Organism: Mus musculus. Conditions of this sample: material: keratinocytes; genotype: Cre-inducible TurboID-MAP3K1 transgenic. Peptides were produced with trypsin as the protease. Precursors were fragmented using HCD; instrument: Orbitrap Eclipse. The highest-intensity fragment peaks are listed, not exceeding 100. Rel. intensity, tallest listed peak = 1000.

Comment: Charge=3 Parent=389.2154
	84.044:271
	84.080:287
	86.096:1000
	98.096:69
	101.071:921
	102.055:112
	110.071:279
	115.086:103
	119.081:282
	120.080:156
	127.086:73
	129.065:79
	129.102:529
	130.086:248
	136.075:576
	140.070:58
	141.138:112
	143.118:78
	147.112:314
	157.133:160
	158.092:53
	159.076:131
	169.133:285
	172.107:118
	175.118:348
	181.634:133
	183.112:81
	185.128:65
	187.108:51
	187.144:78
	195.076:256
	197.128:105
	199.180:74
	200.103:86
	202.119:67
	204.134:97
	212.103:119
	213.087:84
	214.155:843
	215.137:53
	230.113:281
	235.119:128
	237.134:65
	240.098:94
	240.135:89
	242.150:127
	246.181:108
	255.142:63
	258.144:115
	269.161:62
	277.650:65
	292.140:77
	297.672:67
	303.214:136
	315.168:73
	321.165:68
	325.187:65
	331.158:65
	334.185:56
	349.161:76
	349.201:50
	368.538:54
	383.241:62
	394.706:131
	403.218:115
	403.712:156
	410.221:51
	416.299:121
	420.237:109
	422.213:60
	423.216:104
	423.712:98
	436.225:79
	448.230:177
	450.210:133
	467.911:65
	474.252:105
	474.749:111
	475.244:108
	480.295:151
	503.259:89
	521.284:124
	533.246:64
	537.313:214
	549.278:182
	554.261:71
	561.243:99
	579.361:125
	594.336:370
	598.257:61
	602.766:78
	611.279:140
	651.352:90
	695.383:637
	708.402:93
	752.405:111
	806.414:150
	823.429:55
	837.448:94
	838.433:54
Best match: (+57.02)-ALTQTGGPHVK
How sure: fairly high, 85%
Not ruled out: none of these [very low, 15%]
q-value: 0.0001
Species: Mus musculus
Precursor neutral mass: 1164.624 Da
Residues whose order the peaks leave open: T3-Q4
Assigned peaks: Imm-Q-NH3 84.04; Imm-K-NH3 84.08; Imm-L/I 86.10; a1 101.07; Imm-H 110.07; b1 129.07; y1-H2O 129.10; y1-NH3 130.09; y1 147.11; int GGP 212.10; a2 214.16; b2 242.15; y2 246.18; y5^2 269.16; int GPH 292.14; y6^2 297.67; b3-H2O 325.19; int PHV 334.19; int GGPH 349.16; y3 383.24; y8-H2O^2 403.22; y8-NH3^2 403.71; y4 480.30; y5 537.31; y6 594.34; y7 695.38; y8-NH3 806.41